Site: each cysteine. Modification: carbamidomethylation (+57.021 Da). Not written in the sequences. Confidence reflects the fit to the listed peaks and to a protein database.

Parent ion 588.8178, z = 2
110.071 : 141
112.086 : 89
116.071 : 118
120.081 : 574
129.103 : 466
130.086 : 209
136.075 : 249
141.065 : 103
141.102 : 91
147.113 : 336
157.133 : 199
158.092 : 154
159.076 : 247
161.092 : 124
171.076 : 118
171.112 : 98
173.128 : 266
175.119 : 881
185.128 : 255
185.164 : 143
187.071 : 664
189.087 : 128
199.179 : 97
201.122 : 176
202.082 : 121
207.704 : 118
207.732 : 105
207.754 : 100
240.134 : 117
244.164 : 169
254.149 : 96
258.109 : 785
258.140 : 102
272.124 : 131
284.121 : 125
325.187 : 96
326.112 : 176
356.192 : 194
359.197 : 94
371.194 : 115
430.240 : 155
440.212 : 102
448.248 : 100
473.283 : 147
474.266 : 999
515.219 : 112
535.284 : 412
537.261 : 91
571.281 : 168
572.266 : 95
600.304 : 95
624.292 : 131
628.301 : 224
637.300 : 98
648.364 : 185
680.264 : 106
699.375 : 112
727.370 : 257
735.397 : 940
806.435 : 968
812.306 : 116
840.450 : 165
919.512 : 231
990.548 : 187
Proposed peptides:
1. GEALASISSVSR (very high, 99%)
Modified residues: none | Theoretical neutral mass: 1175.6146 Da | Backbone bonds with an ion: 8 of 11 | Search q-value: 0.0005 | Stretches of unproven order: G1-E2, S9-S11
Annotation:
110.071 : 141 = ?
112.086 : 89 = imm. R-NH3
116.071 : 118 = ?
120.081 : 574 = ?
129.103 : 466 = ?
130.086 : 209 = ?
136.075 : 249 = ?
141.065 : 103 = ?
141.102 : 91 = ?
147.113 : 336 = ?
157.133 : 199 = internal AL-CO
158.092 : 154 = y1-NH3
159.076 : 247 = a2
161.092 : 124 = ?
171.076 : 118 = ?
171.112 : 98 = ?
173.128 : 266 = internal SI-CO
175.119 : 881 = y1
185.128 : 255 = internal AL
185.164 : 143 = ?
187.071 : 664 = b2
189.087 : 128 = ?
199.179 : 97 = ?
201.122 : 176 = internal SI
202.082 : 121 = ?
207.704 : 118 = ?
207.732 : 105 = ?
207.754 : 100 = ?
240.134 : 117 = ?
244.164 : 169 = ?
254.149 : 96 = ?
258.109 : 785 = b3
258.140 : 102 = ?
272.124 : 131 = ?
284.121 : 125 = ?
325.187 : 96 = ?
326.112 : 176 = ?
356.192 : 194 = ?
359.197 : 94 = y7-H2O++
371.194 : 115 = b4
430.240 : 155 = y4-H2O
440.212 : 102 = ?
448.248 : 100 = y4
473.283 : 147 = ?
474.266 : 999 = ?
515.219 : 112 = ?
535.284 : 412 = y5
537.261 : 91 = ?
571.281 : 168 = ?
572.266 : 95 = ?
600.304 : 95 = ?
624.292 : 131 = ?
628.301 : 224 = ?
637.300 : 98 = ?
648.364 : 185 = y6
680.264 : 106 = ?
699.375 : 112 = ?
727.370 : 257 = ?
735.397 : 940 = y7
806.435 : 968 = y8
812.306 : 116 = ?
840.450 : 165 = ?
919.512 : 231 = y9
990.548 : 187 = y10

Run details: Proteolysis was carried out with trypsin. For these measurements the instrument was Q Exactive and fragmentation was done by HCD.